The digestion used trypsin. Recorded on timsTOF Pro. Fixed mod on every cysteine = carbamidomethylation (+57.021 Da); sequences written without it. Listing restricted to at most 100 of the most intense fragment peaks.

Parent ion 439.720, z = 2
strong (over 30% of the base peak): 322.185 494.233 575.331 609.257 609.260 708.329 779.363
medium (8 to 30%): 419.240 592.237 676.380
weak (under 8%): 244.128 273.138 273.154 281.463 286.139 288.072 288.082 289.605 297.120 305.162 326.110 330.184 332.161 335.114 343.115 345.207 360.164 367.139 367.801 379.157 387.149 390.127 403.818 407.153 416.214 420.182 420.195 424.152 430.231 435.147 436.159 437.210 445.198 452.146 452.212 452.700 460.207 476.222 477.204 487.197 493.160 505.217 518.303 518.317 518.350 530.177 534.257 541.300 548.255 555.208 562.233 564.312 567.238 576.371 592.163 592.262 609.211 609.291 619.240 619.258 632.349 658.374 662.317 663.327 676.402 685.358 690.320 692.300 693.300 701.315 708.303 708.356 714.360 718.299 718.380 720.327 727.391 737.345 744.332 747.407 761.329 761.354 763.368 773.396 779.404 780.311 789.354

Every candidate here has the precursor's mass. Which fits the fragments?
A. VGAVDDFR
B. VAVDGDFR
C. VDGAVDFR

B

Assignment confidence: 99%
Fragment matches:
- 286.139: int(AVD)
- 288.082: int(DGD)
- 305.162: y2-17
- 322.185: y2
- 387.149: int(VDGD)
- 420.182: y3-17
- 435.147: int(DGDF)
- 437.210: y3
- 476.222: y4-18
- 477.204: y4-17
- 494.233: y4
- 592.237: y5-17
- 609.260: y5
- 690.320: y6-18
- 708.329: y6
- 761.354: y7-18
- 779.363: y7